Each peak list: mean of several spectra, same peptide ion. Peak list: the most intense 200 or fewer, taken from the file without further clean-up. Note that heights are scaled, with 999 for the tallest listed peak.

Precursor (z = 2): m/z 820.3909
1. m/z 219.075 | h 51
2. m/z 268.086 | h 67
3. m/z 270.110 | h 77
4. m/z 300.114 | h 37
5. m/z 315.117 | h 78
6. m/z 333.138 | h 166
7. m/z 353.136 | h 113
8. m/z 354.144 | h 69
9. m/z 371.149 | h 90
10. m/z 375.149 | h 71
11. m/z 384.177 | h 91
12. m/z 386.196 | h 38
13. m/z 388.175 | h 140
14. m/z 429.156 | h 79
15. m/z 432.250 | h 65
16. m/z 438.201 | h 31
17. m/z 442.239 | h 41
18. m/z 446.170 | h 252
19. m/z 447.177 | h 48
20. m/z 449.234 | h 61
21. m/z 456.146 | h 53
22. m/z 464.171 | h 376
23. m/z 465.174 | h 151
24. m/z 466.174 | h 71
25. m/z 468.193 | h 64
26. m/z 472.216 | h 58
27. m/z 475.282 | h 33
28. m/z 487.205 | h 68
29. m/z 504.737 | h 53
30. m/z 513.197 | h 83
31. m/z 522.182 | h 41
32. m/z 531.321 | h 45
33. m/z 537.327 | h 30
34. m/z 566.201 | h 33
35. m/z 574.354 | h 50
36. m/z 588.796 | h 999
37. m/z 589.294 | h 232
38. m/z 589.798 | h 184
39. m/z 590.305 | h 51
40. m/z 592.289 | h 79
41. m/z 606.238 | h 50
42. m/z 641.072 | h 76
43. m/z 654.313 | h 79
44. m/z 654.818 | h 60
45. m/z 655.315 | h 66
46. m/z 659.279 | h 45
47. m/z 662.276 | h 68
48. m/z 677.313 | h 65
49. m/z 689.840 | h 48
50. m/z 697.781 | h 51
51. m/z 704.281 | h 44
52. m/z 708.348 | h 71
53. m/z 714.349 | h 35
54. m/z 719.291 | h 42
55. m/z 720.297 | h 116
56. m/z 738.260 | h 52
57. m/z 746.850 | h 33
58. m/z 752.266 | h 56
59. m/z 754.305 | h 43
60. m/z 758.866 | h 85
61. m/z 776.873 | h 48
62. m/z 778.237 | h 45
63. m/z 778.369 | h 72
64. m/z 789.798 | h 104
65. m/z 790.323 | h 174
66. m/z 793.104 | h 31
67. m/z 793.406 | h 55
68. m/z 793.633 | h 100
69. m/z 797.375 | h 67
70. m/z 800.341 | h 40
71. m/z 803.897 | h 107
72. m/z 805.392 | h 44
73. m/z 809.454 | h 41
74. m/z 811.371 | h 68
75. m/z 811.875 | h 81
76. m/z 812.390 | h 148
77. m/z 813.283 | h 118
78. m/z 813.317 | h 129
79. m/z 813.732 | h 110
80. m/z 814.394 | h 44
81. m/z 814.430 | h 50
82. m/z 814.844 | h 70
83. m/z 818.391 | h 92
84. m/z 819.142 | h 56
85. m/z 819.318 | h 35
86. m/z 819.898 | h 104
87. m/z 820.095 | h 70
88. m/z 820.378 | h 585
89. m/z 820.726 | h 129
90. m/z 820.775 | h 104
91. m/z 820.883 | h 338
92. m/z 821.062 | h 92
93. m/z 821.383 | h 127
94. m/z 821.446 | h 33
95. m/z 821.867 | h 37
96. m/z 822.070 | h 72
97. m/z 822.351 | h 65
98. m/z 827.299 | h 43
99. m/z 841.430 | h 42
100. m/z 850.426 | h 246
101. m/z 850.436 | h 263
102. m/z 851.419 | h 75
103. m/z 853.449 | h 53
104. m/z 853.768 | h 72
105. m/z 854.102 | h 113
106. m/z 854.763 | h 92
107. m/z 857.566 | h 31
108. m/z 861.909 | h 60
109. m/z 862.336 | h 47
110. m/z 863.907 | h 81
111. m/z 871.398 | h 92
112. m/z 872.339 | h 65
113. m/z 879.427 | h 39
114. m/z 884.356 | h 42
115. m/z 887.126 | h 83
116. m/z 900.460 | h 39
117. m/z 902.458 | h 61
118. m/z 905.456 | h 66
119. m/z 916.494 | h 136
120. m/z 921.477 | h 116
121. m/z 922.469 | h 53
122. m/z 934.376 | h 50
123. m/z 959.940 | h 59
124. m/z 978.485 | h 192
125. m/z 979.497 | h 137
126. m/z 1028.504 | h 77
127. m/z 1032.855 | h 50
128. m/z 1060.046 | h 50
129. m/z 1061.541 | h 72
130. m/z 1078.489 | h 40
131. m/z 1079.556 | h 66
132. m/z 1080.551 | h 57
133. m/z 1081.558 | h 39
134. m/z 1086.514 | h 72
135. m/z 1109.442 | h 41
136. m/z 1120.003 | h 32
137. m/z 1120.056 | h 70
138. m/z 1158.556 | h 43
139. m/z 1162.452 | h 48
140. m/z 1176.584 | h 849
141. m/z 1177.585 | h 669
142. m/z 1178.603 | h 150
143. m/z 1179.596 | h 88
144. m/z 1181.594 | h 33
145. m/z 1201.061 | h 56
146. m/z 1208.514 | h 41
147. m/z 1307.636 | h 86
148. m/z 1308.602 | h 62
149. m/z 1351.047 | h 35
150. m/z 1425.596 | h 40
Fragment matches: 432.250 y4, 531.321 y5, 793.406 y7, 850.436 y8, 921.477 y9, 978.485 y10, 1079.556 y11, 1176.584 y12, 588.796 y12²⁺, 1307.636 y13, 654.313 y13²⁺, 689.840 y14²⁺, 776.873 y16²⁺, 333.138 b4, 464.171 b5, 662.276 b7, 719.291 b8, 790.323 b9, 1109.442 b12, 1208.514 b13, 1061.541 y11-H2O, 1158.556 y12-H2O, 315.117 b4-H2O, 446.170 b5-H2O, 811.371 precursor-H2O²⁺, 811.875 precursor-NH3²⁺, 820.378 precursor²⁺, 384.177 internal PTGAG, 447.177 b5-H2O+i, 465.174 b5+i, 466.174 b5+2i, 589.294 y12²⁺+i, 589.798 y12²⁺+2i, 590.305 y12²⁺+3i, 654.818 y13²⁺+i, 655.315 y13²⁺+2i, 812.390 precursor-NH3²⁺+i, 820.883 precursor²⁺+i, 821.383 precursor²⁺+2i, 922.469 y9+i, 979.497 y10+i, 1080.551 y11+i, 1081.558 y11+2i, 1177.585 y12+i, 1178.603 y12+2i, 1179.596 y12+3i
Interpretation: SSSAMPTGAGDFVSAVR
Confidence: 0.99
Other contenders: none found
Modifications: none
Formula: C68H110N20O25S
Calculated mass: 1638.7672 Da
Residues whose order the peaks leave open: D11-F12, S14-R17

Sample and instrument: The sample material stems from Zea mays. Fragmented using CID.